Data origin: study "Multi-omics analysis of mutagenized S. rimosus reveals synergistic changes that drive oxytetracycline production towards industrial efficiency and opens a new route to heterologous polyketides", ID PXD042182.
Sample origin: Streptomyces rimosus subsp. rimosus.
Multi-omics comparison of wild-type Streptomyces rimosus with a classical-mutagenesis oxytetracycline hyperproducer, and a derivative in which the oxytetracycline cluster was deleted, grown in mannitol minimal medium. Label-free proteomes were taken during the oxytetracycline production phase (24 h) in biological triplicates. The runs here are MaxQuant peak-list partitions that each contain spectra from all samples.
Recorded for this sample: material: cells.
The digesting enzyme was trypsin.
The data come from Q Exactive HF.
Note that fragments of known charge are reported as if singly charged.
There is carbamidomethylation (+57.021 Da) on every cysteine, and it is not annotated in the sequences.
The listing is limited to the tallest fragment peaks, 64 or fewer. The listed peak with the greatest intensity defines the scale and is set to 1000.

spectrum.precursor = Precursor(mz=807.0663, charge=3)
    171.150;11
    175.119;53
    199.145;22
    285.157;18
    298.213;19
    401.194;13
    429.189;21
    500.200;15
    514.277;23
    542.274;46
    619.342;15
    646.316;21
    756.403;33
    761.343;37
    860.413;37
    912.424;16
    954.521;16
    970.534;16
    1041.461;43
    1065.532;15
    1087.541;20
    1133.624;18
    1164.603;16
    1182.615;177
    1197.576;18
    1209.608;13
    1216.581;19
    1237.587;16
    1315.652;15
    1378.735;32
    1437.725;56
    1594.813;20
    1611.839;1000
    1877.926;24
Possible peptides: {"YAGHLPSGEEPVPDTLHTLTER": 0.90}
PTMs: none
Chemical formula: C106H163N29O36
Precursor mass error: -1.9 ppm
Explained intensity: 29%
Bonds covered: 9 of 21
Species: Streptomyces rimosus
Measured neutral mass: 2418.177 Da
Fragment matches: {"175.119": "y1", "401.194": "a4", "429.189": "b4", "500.200": "int PSGEE", "514.277": "a5", "542.274": "b5", "619.342": "y5", "756.403": "y6", "912.424": "b9", "970.534": "y8", "1041.461": "b10", "1164.603": "y10-H2O", "1182.615": "y10", "1237.587": "b12", "1378.735": "y12", "1877.926": "y17"}